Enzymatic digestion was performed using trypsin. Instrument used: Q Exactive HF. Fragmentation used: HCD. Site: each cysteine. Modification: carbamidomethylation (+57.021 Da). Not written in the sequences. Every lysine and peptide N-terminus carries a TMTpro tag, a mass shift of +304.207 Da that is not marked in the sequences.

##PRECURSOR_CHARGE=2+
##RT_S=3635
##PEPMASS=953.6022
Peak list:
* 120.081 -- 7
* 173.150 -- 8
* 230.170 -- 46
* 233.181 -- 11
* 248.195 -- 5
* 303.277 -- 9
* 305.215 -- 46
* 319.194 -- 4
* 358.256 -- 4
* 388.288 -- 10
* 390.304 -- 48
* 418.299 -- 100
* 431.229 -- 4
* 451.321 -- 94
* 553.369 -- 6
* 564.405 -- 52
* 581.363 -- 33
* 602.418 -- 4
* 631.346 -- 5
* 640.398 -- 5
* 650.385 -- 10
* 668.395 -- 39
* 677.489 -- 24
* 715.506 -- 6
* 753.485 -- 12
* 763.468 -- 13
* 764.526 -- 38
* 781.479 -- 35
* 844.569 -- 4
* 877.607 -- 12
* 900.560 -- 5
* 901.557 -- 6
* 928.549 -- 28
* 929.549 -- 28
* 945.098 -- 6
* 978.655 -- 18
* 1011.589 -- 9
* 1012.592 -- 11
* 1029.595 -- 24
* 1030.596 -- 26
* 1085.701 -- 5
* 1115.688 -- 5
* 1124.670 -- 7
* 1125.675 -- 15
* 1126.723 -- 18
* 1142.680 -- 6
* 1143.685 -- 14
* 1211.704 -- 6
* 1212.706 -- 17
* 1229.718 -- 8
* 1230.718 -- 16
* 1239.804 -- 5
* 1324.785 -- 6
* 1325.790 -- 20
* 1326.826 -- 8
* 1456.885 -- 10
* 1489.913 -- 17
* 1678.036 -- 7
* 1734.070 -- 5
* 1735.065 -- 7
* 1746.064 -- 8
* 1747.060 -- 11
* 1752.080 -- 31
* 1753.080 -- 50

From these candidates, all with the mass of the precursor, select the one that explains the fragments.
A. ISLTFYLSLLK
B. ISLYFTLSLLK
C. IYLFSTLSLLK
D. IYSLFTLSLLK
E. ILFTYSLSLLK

Final answer: D, IYSLFTLSLLK. How many b and y ions match? 9 for A, 12 for B, 12 for C, 14 for D and 9 for E.

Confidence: high, 99%
Interpreted peaks: 418.30 is b1 | 451.32 is y1 | 564.41 is y2 | 390.30 is a1 | 305.22 is intact tag | 668.40 is b3 | 764.53 is y4 | 781.48 is b4 | 581.36 is b2 | 929.55 is b5 iso1 | 928.55 is b5 | 1030.60 is b6 iso1 | 677.49 is y3 | 1029.60 is b6 | 978.66 is y6 | 763.47 is b4-H2O | 753.49 is a4 | 877.61 is y5 | 1012.59 is b6-H2O iso1 | 650.39 is b3-H2O | 1011.59 is b6-H2O | 1229.72 is b8 | 1124.67 is b7-H2O | 120.08 is imm(F) | 1142.68 is b7 | 553.37 is a2 | 1211.70 is b8-H2O | 1324.79 is b9-H2O | 640.40 is a3